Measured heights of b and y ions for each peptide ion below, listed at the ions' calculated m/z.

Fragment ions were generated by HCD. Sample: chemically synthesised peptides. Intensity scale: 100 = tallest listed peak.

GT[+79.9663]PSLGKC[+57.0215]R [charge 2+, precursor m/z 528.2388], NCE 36
  175.119   33 (y1)
  335.150   10 (y2)
  360.695   17 (y6++)
  409.221   90 (y7++)
  463.245   10 (y3)
  520.266   87 (y4)
  633.350   52 (y5)
  720.382   100 (y6)
  817.435   32 (y7)

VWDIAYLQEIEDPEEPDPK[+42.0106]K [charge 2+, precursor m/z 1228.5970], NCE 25
  147.113   2 (y1)
  286.155   7 (b2)
  401.182   35 (b3)
  414.271   38 (y3)
  514.266   12 (b4)
  585.303   26 (b5)
  626.351   66 (y5)
  748.366   41 (b6)
  755.393   11 (y6)
  861.451   36 (b7)
  884.436   2 (y7)
  936.449   2 (y15++)
  981.489   100 (y8)
  989.509   20 (b8)
  1096.516   52 (y9)
  1118.552   35 (b9)
  1225.558   61 (y10)
  1231.636   25 (b10)
  1338.642   44 (y11)
  1360.678   10 (b11)
  1467.685   37 (y12)
  1475.705   13 (b12)
  1595.744   34 (y13)
  1708.828   25 (y14)
  1830.843   4 (b15)
  1871.891   18 (y15)
  1942.928   6 (y16)

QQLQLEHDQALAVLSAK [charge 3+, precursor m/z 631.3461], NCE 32
  147.113   56 (y1)
  218.150   40 (y2)
  257.124   29 (b2)
  305.182   85 (y3)
  370.208   25 (b3)
  418.266   55 (y4)
  517.334   52 (y5)
  576.822   81 (y11++)
  588.372   100 (y6)
  641.344   33 (y12++)
  697.886   80 (y13++)
  701.456   63 (y7)
  761.915   30 (y14++)
  772.493   55 (y8)
  818.457   65 (y15++)
  900.551   25 (y9)
  1015.578   41 (y10)
  1152.637   24 (y11)

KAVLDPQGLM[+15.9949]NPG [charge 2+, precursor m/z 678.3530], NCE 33
  173.092   100 (y2)
  200.139   3 (b2)
  287.135   14 (y3)
  299.208   7 (b3)
  376.719   2 (b7++)
  405.229   6 (b8++)
  412.292   10 (b4)
  434.170   3 (y4)
  461.771   2 (b9++)
  527.319   28 (b5)
  535.289   2 (b10++)
  752.430   6 (b7)
  809.452   13 (b8)
  829.387   5 (y8)
  922.536   14 (b9)
  1069.571   6 (b10)
  1183.614   8 (b11)

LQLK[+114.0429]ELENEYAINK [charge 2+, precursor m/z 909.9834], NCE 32
  147.113   12 (y1)
  242.150   100 (b2)
  261.156   80 (y2)
  355.234   17 (b3)
  374.240   33 (y3)
  445.277   33 (y4)
  597.372   10 (b4)
  606.317   3 (b9++)
  608.340   26 (y5)
  726.414   8 (b5)
  732.870   17 (y11++)
  737.383   13 (y6)
  789.412   18 (y12++)
  839.499   5 (b6)
  851.426   27 (y7)
  968.541   7 (b7)
  980.468   33 (y8)
  1082.584   3 (b8)
  1093.552   40 (y9)
  1211.627   5 (b9)
  1222.595   57 (y10)
  1374.690   2 (b10)
  1445.727   7 (b11)
  1464.733   25 (y11)
  1558.811   3 (b12)
  1577.817   19 (y12)

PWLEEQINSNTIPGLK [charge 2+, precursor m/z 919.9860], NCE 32
  147.113   4 (y1)
  260.197   4 (y2)
  284.139   49 (b2)
  317.218   5 (y3)
  397.223   15 (b3)
  414.271   100 (y4)
  526.266   11 (b4)
  527.355   4 (y5)
  628.403   2 (y6)
  655.309   7 (b5)
  742.446   2 (y7)
  783.367   9 (b6)
  829.478   4 (y8)
  896.451   5 (b7)
  943.521   12 (y9)
  1010.494   2 (b8)
  1056.605   8 (y10)
  1097.526   1 (b9)
  1184.663   5 (y11)
  1312.617   2 (b11)
  1313.706   6 (y12)
  1425.701   2 (b12)
  1442.749   6 (y13)
  1555.833   6 (y14)

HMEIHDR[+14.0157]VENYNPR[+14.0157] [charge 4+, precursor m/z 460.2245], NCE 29
  143.597   6 (y2++)
  189.135   16 (y1)
  269.107   18 (b2)
  282.150   1 (y4++)
  286.187   88 (y2)
  311.817   5 (b7+++)
  324.650   5 (b5++)
  344.840   3 (b8+++)
  382.163   1 (b6++)
  387.854   17 (b9+++)
  398.149   18 (b3)
  400.230   32 (y3)
  425.868   31 (b10+++)
  443.222   16 (y10+++)
  467.222   5 (b7++)
  480.223   3 (b11+++)
  480.916   10 (y11+++)
  511.233   16 (b4)
  516.756   4 (b8++)
  518.237   6 (b12+++)
  538.286   6 (y8++)
  563.294   13 (y4)
  567.611   6 (y13+++)
  581.277   23 (b9++)
  595.799   32 (y9++)
  638.299   100 (b10++)
  664.329   17 (y10++)
  677.337   7 (y5)
  719.830   14 (b11++)
  720.871   4 (y11++)
  763.319   2 (b6)
  776.852   3 (b12++)
  785.392   1 (y12++)

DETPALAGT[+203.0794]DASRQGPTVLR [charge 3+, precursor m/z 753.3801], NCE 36
  175.119   37 (y1)
  245.077   70 (b2)
  346.124   20 (b3)
  542.815   79 (y10++)
  627.298   4 (b6)
  642.393   12 (y6)
  752.392   5 (y12++)
  770.452   5 (y7)
  780.902   31 (y13++)
  816.421   48 (y14++)
  872.963   28 (y15++)
  885.911   4 (b16++)
  908.482   22 (y16++)
  957.008   100 (y17++)
  1007.532   10 (y18++)
  1084.622   5 (y10)

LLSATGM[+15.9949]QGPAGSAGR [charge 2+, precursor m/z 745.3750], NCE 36
  175.119   8 (y1)
  227.175   34 (b2)
  232.140   13 (y2)
  303.178   14 (y3)
  314.207   17 (b3)
  390.210   12 (y4)
  447.231   35 (y5)
  474.222   1 (y10++)
  518.268   6 (y6)
  553.256   3 (y12++)
  615.321   57 (y7)
  672.342   100 (y8)
  800.401   50 (y9)
  947.436   9 (y10)
  1004.458   32 (y11)
  1105.505   23 (y12)
  1176.543   7 (y13)
  1263.575   19 (y14)

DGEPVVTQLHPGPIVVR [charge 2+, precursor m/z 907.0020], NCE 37
  173.056   5 (b2)
  175.119   16 (y1)
  274.187   3 (y2)
  302.098   12 (b3)
  373.256   3 (y3)
  399.151   11 (b4)
  437.767   2 (y8++)
  498.219   13 (b5)
  558.338   1 (y10++)
  583.393   4 (y5)
  597.288   6 (b6)
  608.862   5 (y11++)
  640.414   10 (y6)
  658.396   4 (y12++)
  698.336   3 (b7)
  737.467   100 (y7)
  756.456   10 (y14++)
  826.394   3 (b8)
  849.489   4 (y16++)
  874.526   38 (y8)
  939.478   2 (b9)
  987.610   18 (y9)
  1076.537   2 (b10)
  1115.668   13 (y10)
  1216.716   28 (y11)
  1315.784   10 (y12)
  1511.906   3 (y14)

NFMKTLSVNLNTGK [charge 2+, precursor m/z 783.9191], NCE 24
  204.134   9 (y2)
  262.119   55 (b2)
  305.182   14 (y3)
  393.159   55 (b3)
  419.225   17 (y4)
  532.309   11 (y5)
  587.843   21 (y11++)
  622.302   18 (b5)
  646.352   29 (y6)
  653.363   83 (y12++)
  726.898   12 (y13++)
  735.386   21 (b6)
  745.420   17 (y7)
  832.452   87 (y8)
  945.536   51 (y9)
  1046.584   100 (y10)
  1174.679   42 (y11)
  1305.719   20 (y12)

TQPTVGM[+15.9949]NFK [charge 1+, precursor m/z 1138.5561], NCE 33
  147.113   8 (y1)
  230.114   95 (b2)
  294.181   21 (y2)
  327.166   8 (b3)
  408.224   62 (y3)
  428.214   18 (b4)
  527.282   10 (b5)
  555.260   18 (y4)
  584.304   8 (b6)
  612.281   87 (y5)
  711.349   28 (y6)
  812.397   5 (y7)
  909.450   100 (y8)